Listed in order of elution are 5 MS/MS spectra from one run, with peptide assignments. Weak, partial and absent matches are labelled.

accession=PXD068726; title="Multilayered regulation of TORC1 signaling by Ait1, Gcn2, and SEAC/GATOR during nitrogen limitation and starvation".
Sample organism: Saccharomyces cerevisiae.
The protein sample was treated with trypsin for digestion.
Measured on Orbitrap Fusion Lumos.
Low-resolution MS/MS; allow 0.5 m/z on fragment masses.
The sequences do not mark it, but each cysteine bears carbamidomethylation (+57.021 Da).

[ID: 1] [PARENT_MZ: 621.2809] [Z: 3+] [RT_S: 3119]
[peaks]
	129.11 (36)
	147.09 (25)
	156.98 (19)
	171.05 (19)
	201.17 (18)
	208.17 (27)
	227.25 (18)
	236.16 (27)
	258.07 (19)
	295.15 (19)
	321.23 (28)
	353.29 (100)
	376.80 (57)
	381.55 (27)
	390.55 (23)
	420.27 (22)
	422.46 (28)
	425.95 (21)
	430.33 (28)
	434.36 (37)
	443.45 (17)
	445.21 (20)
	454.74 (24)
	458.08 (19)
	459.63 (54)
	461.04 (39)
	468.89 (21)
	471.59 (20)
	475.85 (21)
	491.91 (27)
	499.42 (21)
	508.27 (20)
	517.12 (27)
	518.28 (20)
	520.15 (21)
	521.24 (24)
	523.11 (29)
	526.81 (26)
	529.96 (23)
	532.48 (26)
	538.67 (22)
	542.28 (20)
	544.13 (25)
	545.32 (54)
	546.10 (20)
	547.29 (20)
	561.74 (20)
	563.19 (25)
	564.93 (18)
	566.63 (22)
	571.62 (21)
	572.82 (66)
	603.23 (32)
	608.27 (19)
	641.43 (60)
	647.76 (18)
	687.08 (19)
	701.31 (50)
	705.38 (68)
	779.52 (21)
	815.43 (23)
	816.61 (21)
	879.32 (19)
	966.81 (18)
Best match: RLSTSSS(ph)PSSSPM(ox)SAQR (70%) / RLSTSS(ph)SPSSSPM(ox)SAQR (15%) / RLSTSSSPS(ph)SSPM(ox)SAQR (5%)
The site of the modification is ambiguous.
Protein's organism: Saccharomyces cerevisiae
Measured neutral mass: 1860.821 Da
Explained peaks for the leading candidate: a1 = 129.11 | y6++ = 353.29 | b9-H3PO4++ = 443.45 | y4 = 461.04 | y10++ = 532.48 | b5 = 545.32 | y5 = 608.27 | b13++ or b7-H3PO4 = 701.31 | y6 = 705.38 | y8 = 879.32

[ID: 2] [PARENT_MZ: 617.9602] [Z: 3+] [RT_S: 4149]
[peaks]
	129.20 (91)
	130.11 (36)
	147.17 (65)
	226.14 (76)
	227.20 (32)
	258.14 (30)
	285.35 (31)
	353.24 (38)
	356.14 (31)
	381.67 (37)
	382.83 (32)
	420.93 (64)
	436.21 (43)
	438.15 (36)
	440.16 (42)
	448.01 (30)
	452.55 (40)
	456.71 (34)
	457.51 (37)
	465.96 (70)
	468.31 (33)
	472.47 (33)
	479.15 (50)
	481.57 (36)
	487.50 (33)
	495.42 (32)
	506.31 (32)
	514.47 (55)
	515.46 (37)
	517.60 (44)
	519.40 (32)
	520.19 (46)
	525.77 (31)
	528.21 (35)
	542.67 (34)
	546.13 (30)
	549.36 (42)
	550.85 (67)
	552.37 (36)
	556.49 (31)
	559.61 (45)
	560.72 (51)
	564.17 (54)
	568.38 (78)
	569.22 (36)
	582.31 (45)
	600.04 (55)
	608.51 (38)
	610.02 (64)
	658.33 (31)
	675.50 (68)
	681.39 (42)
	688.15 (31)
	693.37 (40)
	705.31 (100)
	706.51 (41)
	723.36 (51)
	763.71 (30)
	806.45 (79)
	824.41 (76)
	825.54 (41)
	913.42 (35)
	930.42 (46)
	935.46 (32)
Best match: IGGTHSGLTPQSS(ph)ISSDK (55%) / IGGTHSGLTPQS(ph)SISSDK (40%)
The site of the modification is ambiguous.
Protein's organism: Saccharomyces cerevisiae
Measured neutral mass: 1850.859 Da
Explained peaks for the leading candidate: y1 = 147.17 | y4 = 436.21 | y5 = 549.36 | y7-H3PO4 or b8-H2O = 705.31 | b8 = 723.36 | y15-H3PO4++ = 763.71 | b9 = 824.41 | b9 13C = 825.54

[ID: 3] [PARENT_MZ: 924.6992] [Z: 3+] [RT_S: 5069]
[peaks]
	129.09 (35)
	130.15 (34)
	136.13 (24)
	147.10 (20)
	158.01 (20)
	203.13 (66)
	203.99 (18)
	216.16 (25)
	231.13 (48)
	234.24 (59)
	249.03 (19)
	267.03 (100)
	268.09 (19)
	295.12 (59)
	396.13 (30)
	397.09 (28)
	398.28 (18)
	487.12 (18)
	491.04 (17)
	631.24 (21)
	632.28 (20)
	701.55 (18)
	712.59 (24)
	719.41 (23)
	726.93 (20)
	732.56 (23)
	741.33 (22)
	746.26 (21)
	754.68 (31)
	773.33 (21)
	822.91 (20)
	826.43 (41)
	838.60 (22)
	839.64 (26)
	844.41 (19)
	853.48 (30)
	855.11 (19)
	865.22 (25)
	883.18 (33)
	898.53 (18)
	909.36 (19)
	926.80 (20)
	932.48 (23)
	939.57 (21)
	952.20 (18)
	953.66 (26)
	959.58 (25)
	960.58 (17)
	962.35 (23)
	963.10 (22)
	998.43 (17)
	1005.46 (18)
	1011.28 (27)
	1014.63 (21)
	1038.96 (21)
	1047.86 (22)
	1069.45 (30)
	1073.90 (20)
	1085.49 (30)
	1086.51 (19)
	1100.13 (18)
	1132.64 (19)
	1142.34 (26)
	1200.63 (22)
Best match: M(ox)FTSTS(ph)PRNSS(ph)SLDSDHDAYYSK (25%) / M(ox)FTSTS(ph)PRNSSS(ph)LDSDHDAYYSK (20%) / M(ox)FTSTS(ph)PRNS(ph)SSLDSDHDAYYSK (20%) / M(ox)FTS(ph)TSPRNSS(ph)SLDSDHDAYYSK (5%)
The site of the modification is ambiguous.
Measured neutral mass: 2771.076 Da
Explained peaks for the leading candidate: y1-H2O = 129.09 | immonium Y = 136.13 | y1 = 147.10 | y2-H2O = 216.16 | y2 = 234.24 | a2 = 267.03 | b2 = 295.12 | b3 = 396.13 | y5 = 631.24 | y6 = 746.26 | b14++ = 844.41 | y7 = 883.18 | y8 = 998.43 | y17++ = 1011.28 | y9 = 1085.49 | y9 13C = 1086.51 | y10 = 1200.63

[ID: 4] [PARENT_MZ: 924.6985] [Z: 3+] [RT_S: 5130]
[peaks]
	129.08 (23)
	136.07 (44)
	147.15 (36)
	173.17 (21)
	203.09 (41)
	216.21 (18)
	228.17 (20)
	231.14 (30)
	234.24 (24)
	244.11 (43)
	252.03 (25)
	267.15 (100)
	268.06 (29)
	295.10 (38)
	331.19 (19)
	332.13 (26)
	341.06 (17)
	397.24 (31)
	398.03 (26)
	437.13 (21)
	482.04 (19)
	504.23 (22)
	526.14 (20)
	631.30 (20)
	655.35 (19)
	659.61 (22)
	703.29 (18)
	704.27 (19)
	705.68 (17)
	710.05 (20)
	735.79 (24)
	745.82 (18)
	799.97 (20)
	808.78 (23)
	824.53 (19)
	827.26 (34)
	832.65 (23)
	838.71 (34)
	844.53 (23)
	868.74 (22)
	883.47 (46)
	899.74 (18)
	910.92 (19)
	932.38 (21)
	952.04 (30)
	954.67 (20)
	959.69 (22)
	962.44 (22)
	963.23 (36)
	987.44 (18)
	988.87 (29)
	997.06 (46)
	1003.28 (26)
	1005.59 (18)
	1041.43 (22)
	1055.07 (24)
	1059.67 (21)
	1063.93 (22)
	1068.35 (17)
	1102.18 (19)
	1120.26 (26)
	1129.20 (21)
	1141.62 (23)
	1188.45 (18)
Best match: M(ox)FTS(ph)TSPRNSSSLDS(ph)DHDAYYSK (10%) / M(ox)FT(ph)STSPRNSSSLDS(ph)DHDAYYSK (10%) / M(ox)FTS(ph)TSPRNSS(ph)SLDSDHDAYYSK (5%) / M(ox)FTSTS(ph)PRNSSSLDS(ph)DHDAYYSK (5%)
The site of the modification is ambiguous.
Measured neutral mass: 2771.074 Da
Explained peaks for the leading candidate: y1-H2O = 129.08 | immonium Y = 136.07 | y1 = 147.15 | y2 = 234.24 | a2 = 267.15 | b2 = 295.10 | y3 = 397.24 | y5 = 631.30 | b15-H3PO4++ = 838.71 | y7 = 883.47 | y16++ = 963.23 | b8-NH3 = 987.44 | y18++ = 1055.07 | b20++ or b10-NH3 = 1188.45

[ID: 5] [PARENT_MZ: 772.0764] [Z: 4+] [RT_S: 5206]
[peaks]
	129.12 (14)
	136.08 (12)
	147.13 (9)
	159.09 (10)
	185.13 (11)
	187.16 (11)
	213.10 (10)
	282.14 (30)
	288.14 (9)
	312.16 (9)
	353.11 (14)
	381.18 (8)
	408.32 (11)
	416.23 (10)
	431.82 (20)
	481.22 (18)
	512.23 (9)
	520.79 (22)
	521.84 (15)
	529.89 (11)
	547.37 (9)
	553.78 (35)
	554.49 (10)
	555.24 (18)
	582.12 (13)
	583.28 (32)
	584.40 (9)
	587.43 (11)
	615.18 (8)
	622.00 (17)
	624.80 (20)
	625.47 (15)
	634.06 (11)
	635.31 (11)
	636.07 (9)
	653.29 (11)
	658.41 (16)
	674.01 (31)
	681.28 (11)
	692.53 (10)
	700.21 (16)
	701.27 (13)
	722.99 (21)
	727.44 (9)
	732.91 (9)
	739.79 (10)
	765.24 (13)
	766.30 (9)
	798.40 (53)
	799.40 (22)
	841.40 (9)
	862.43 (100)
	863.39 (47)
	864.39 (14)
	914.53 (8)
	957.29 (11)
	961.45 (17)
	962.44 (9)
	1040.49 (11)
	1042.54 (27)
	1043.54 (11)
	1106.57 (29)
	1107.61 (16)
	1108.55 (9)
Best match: SDEEHTFETADAGS(ph)SATYPM(ox)QCSALRK (35%) / S(ph)DEEHTFETADAGSSATYPM(ox)QCSALRK (20%) / SDEEHTFETADAGSS(ph)ATYPM(ox)QCSALRK (20%) / SDEEHTFETADAGSSAT(ph)YPM(ox)QCSALRK (10%)
The site of the modification is ambiguous.
Protein's organism: Saccharomyces cerevisiae
Measured neutral mass: 3084.276 Da
Explained peaks for the leading candidate: y1-H2O = 129.12 | immonium Y = 136.08 | y1 = 147.13 | b2-H2O = 185.13 | y3 = 416.23 | y7++ = 431.82 | y9++ = 553.78 | y10++ = 635.31 | b6-H2O = 681.28 | y13++ = 765.24 | y7 = 862.43 | y7 13C = 863.39 | b8-H2O = 957.29 | y9 = 1106.57 | y9 13C = 1107.61